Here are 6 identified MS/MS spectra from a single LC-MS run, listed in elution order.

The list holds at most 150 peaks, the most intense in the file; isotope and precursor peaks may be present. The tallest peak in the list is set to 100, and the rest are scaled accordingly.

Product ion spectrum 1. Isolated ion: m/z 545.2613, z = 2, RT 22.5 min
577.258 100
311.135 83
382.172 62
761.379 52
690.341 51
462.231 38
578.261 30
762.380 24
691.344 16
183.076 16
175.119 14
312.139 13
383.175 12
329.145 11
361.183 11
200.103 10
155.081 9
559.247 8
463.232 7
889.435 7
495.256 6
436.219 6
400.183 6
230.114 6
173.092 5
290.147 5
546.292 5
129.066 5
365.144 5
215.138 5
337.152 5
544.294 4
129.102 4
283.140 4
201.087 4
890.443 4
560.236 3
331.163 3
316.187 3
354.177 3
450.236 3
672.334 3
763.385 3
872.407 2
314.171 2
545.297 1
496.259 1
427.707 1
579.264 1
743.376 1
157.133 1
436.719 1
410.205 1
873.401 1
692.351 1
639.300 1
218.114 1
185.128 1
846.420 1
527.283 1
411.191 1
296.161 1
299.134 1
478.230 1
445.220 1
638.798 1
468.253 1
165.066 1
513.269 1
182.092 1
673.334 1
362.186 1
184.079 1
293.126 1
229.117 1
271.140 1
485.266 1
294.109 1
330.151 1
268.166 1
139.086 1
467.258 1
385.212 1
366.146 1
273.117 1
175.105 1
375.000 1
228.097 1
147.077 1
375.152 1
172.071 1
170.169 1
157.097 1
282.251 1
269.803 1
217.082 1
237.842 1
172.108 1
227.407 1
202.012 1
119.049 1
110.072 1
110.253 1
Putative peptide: EAQALDTADR (0.99)
Labelled peaks:
157.133: internal-AL-28
172.108: internal-AQ-28
173.092: a(2)
175.119: y(1)
183.076: b(2)-18
184.079: b(2)-18+i
185.128: internal-AL
200.103: internal-AQ
201.087: b(2)
217.082: internal-DT
229.117: internal-LD
271.140: internal-AQA
273.117: y(2)-17
290.147: y(2)
311.135: b(3)-18
312.139: b(3)-18+i
329.145: b(3)
330.151: b(3)+i
361.183: y(3)
362.186: y(3)+i
382.172: b(4)-18
383.175: b(4)-18+i
400.183: b(4)
436.219: y(8)-18^2
436.719: y(8)-18^2+i
445.220: y(8)^2
462.231: y(4)
463.232: y(4)+i
495.256: b(5)-18
496.259: b(5)-18+i
513.269: b(5)
559.247: y(5)-18
560.236: y(5)-17
577.258: y(5)
578.261: y(5)+i
579.264: y(5)+2i
672.334: y(6)-18
673.334: y(6)-18+i
690.341: y(6)
691.344: y(6)+i
692.351: y(6)+2i
761.379: y(7)
762.380: y(7)+i
763.385: y(7)+2i
872.407: y(8)-17
889.435: y(8)
890.443: y(8)+i

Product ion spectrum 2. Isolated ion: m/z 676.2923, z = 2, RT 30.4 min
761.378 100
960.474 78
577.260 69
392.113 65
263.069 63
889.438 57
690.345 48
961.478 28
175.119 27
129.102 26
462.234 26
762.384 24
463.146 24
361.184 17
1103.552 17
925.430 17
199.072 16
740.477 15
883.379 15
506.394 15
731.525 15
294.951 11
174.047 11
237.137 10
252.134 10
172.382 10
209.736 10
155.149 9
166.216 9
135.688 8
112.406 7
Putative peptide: M(ox)DEAQALDTADR (0.99)
Labelled peaks:
175.119: y(1)
199.072: b(2)-64
263.069: b(2)
361.184: y(3)
392.113: b(3)
462.234: y(4)
463.146: b(4)
577.260: y(5)
690.345: y(6)
761.378: y(7)
762.384: y(7)+i
889.438: y(8)
960.474: y(9)
961.478: y(9)+i

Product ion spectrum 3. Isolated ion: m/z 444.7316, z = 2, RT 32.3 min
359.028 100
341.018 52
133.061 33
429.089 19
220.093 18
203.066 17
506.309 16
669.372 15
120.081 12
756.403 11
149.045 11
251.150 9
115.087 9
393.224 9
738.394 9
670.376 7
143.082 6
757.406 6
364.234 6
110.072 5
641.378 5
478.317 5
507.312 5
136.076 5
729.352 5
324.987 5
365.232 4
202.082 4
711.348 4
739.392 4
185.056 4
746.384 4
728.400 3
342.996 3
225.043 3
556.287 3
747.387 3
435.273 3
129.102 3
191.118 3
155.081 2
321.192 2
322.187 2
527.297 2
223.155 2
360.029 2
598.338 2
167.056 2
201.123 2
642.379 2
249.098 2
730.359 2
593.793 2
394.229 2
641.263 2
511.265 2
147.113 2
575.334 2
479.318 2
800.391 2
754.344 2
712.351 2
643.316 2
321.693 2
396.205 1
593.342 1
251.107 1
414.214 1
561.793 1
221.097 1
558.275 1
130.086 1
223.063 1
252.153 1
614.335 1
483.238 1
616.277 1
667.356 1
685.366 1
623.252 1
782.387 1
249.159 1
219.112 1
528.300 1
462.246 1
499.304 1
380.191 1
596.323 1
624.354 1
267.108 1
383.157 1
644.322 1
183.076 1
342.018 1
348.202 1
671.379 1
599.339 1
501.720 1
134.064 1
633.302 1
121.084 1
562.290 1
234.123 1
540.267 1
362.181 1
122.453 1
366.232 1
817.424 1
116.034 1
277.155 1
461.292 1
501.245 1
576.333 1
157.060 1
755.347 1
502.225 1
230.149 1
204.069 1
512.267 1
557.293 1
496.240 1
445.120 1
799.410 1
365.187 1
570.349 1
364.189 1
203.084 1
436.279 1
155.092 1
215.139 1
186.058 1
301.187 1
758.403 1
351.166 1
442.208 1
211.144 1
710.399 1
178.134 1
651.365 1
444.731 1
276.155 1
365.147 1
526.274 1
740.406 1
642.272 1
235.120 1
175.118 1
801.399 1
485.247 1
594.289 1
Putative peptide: AALHLYSN (0.98)
Labelled peaks:
110.072: immonium H
115.087: a(2)
116.034: y(1)-17
133.061: y(1)
134.064: y(1)+i
136.076: immonium Y
143.082: b(2)
202.082: y(2)-18
203.066: y(2)-17
203.084: y(2)-18+i
204.069: y(2)-17+i
220.093: y(2)
221.097: y(2)+i
322.187: internal-ALH
364.189: internal-LYS
364.234: internal-LHL
365.147: y(3)-18
365.232: a(4)
366.232: a(4)+i
383.157: y(3)
393.224: b(4)
394.229: b(4)+i
414.214: internal-HLY
435.273: internal-ALHL
436.279: internal-ALHL+i
444.731: precursor^2
478.317: a(5)
479.318: a(5)+i
496.240: y(4)
501.245: internal-HLYS
506.309: b(5)
507.312: b(5)+i
527.297: internal-LHLY
528.300: internal-LHLY+i
616.277: y(5)-17
633.302: y(5)
641.378: a(6)
642.379: a(6)+i
651.365: b(6)-18
669.372: b(6)
670.376: b(6)+i
671.379: b(6)+2i
729.352: y(6)-17
730.359: y(6)-17+i
738.394: b(7)-18
739.392: b(7)-18+i
746.384: y(6)
747.387: y(6)+i
756.403: b(7)
757.406: b(7)+i
758.403: b(7)+2i
799.410: y(7)-18
800.391: y(7)-17
801.399: y(7)-17+i
817.424: y(7)

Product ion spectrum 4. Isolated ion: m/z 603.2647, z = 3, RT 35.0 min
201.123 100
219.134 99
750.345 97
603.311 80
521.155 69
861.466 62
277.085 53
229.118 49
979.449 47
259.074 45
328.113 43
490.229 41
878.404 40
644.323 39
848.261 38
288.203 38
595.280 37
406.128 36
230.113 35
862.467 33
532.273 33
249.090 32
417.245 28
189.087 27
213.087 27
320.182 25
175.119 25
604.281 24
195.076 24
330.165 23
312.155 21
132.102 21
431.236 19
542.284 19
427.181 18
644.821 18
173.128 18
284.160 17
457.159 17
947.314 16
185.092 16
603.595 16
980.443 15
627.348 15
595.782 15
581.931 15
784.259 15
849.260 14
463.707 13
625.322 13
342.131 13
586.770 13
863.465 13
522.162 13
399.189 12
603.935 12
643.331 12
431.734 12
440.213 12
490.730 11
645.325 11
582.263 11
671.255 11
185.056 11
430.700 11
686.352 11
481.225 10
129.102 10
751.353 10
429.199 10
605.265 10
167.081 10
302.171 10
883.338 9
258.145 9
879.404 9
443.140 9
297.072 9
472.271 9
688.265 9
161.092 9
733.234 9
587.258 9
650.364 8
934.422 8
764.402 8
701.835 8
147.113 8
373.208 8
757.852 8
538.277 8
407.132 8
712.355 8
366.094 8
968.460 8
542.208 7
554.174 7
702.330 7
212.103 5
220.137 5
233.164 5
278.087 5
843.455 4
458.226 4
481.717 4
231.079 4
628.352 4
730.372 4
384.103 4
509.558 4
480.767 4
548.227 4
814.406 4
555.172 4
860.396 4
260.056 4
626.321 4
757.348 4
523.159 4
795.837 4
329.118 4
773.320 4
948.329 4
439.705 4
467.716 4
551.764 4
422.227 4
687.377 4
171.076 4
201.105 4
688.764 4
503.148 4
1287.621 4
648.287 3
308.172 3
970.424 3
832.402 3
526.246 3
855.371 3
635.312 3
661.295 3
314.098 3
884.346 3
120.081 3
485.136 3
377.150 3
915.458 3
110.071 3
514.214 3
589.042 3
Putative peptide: M(ox)EEDPDDVPHGHITSL (0.99)
Labelled peaks:
110.071: immonium H
132.102: y(1)
201.123: y(2)-18
213.087: b(2)-64
219.134: y(2)
220.137: y(2)+i
249.090: a(2)
259.074: b(2)-18
277.085: b(2)
278.087: b(2)+i
302.171: y(3)-18
308.172: internal-GHI
312.155: internal-DVP
320.182: y(3)
328.113: internal-DPD
329.118: internal-DPD+i
342.131: b(3)-64
406.128: b(3)
407.132: b(3)+i
422.227: y(8)-18^2
427.181: internal-PDDV
429.199: internal-PHGH
431.236: y(8)^2
431.734: y(8)^2+i
443.140: internal-DPDD
457.159: b(4)-64
480.767: y(9)^2
503.148: b(4)-18
521.155: b(4)
522.162: b(4)+i
538.277: y(10)^2
542.284: internal-PHGHI
581.931: precursor-64^3
582.263: precursor-64^3+i
627.348: y(6)
628.352: y(6)+i
635.312: y(12)-18^2
643.331: internal-PHGHIT
644.323: y(12)^2
644.821: y(12)^2+i
645.325: y(12)^2+2i
661.295: internal-PDDVPH
688.265: b(12)^2
688.764: b(12)^2+i
701.835: y(13)^2
733.234: b(6)
757.348: y(14)-18^2
764.402: y(7)
784.259: b(7)-64
843.455: y(8)-18
848.261: b(7)
849.260: b(7)+i
861.466: y(8)
862.467: y(8)+i
863.465: y(8)+2i
1287.621: y(12)

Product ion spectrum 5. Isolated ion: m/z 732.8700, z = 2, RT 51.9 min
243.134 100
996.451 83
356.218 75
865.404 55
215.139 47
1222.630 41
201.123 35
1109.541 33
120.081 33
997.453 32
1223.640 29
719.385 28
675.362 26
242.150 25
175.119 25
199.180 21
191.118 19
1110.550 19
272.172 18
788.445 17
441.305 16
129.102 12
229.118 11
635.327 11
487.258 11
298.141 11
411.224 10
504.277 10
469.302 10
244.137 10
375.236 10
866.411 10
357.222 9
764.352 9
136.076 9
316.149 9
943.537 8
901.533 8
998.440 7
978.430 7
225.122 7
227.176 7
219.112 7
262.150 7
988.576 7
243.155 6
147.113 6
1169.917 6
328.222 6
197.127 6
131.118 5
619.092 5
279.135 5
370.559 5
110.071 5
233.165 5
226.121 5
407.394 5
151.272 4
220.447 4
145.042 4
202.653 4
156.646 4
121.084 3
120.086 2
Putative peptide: LELIMTEMEISR (0.90)
Labelled peaks:
175.119: y(1)
199.180: internal-LI-28
201.123: internal-IS
215.139: a(2)
225.122: b(2)-18
227.176: internal-LI
243.134: b(2)
244.137: b(2)+i
262.150: y(2)
328.222: a(3)
356.218: b(3)
357.222: y(3)-18
375.236: y(3)
441.305: a(4)
469.302: b(4)
487.258: y(4)-17
504.277: y(4)
635.327: y(5)
764.352: y(6)
865.404: y(7)
866.411: y(7)+i
978.430: y(8)-18
996.451: y(8)
997.453: y(8)+i
1109.541: y(9)
1110.550: y(9)+i
1222.630: y(10)
1223.640: y(10)+i

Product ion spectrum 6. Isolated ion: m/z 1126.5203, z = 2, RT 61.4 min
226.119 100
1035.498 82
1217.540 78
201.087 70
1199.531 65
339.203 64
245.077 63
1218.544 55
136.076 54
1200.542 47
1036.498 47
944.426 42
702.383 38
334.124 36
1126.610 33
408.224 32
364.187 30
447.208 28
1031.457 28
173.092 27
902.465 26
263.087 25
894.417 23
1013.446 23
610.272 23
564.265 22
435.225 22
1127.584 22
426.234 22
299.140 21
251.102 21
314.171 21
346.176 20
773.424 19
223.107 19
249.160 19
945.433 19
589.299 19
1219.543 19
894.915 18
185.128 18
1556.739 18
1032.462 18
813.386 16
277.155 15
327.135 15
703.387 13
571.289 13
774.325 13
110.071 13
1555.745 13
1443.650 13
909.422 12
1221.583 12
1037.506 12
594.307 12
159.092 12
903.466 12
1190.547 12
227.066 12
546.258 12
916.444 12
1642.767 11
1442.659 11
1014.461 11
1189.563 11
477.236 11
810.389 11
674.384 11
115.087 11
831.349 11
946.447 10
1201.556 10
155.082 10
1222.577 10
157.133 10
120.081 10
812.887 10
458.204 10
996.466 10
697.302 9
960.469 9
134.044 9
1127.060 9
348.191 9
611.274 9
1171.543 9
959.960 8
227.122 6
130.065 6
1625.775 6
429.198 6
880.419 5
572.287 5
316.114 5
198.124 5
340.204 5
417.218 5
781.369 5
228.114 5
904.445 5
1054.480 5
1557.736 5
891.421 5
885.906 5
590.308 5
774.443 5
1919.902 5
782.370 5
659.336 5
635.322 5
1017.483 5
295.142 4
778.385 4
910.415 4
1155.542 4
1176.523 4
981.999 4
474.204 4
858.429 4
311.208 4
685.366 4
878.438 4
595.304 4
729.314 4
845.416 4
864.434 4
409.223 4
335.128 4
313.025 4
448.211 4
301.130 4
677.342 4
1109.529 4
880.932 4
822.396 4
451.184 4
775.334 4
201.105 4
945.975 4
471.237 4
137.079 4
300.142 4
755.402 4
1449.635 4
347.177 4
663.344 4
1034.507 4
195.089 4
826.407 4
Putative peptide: YYFYHGLSWPQLSYIAED (0.99)
Labelled peaks:
110.071: immonium H
120.081: immonium F
134.044: y(1)
136.076: immonium Y
137.079: immonium Y+i
157.133: internal-IA-28
159.092: immonium W
173.092: internal-AE-28
185.128: internal-IA
195.089: internal-HG
198.124: internal-PQ-28
201.087: internal-AE
223.107: internal-SY-28
226.119: internal-PQ
227.122: internal-PQ+i
245.077: y(2)-18
249.160: internal-YI-28
251.102: internal-SY
263.087: y(2)
277.155: internal-YI
299.140: a(2)
300.142: a(2)+i
301.130: internal-YH
314.171: internal-IAE
316.114: y(3)-18
327.135: b(2)
334.124: y(3)
335.128: y(3)+i
339.203: internal-PQL
340.204: internal-PQL+i
346.176: internal-LSY-18
347.177: internal-LSY-18+i
348.191: internal-YIA
364.187: internal-LSY
426.234: internal-PQLS
429.198: y(4)-18
435.225: internal-SYIA
447.208: y(4)
448.211: y(4)+i
471.237: internal-YHGL
474.204: b(3)
477.236: internal-YIAE
589.299: internal-PQLSY
610.272: y(5)
611.274: y(5)+i
697.302: y(6)
702.383: internal-PQLSYI
703.387: internal-PQLSYI+i
774.325: b(5)
775.334: b(5)+i
810.389: y(7)
812.887: b(13)-18^2
813.386: b(13)-17^2
831.349: b(6)
894.417: b(14)-18^2
894.915: b(14)-18^2+i
944.426: b(7)
945.433: b(7)+i
959.960: b(15)^2
960.469: b(15)^2+i
1013.446: b(8)-18
1017.483: y(9)-18
1031.457: b(8)
1032.462: b(8)+i
1035.498: y(9)
1036.498: y(9)+i
1037.506: y(9)+2i
1199.531: b(9)-18
1200.542: b(9)-18+i
1201.556: b(9)-18+2i
1217.540: b(9)
1218.544: b(9)+i
1219.543: b(9)+2i
1221.583: y(10)
1222.577: y(10)+i
1442.659: b(11)
1443.650: b(11)+i
1555.745: b(12)
1556.739: b(12)+i
1557.736: b(12)+2i
1642.767: b(13)

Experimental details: The sample was taken from Homo sapiens. MS/MS fragmentation: HCD.